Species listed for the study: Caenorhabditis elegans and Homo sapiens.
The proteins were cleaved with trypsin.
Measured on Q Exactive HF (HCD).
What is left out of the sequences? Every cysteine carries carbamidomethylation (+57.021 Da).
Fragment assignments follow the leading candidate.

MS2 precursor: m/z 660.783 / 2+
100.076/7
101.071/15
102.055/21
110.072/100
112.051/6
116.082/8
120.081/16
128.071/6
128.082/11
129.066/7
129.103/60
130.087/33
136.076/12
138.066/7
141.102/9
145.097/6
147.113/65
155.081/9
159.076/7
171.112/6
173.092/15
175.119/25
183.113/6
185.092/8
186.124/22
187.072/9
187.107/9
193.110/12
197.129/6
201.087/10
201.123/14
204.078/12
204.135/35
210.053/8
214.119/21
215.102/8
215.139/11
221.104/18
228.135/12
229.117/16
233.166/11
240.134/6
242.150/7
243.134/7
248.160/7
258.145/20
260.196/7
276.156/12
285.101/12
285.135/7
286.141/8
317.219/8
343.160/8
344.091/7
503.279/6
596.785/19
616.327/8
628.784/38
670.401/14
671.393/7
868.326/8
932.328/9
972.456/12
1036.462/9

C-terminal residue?
K, that is, lysine.

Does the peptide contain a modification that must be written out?
The answer is yes: oxidation on M2 and oxidation on M5.

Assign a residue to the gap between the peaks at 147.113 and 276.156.
A difference of 129.043 is observed; it matches glutamate (E), residue mass 129.043.

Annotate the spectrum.
147.11: y1 +K, 276.16: y2 +E, 503.28: y4 +NL, 1036.46: y9, 285.10: b2 +HM[Oxidation], 932.33: b8, 129.10: y1-H2O, 130.09: y1-NH3, 258.15: y2-H2O, 221.10: b2-CH4SO, 868.33: b8-CH4SO, 628.78: precursor-CH4SO++, 102.06: imm. E, 110.07: imm. H

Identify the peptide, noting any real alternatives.
HM[Oxidation]GEM[Oxidation]EANLEK, probability 0.99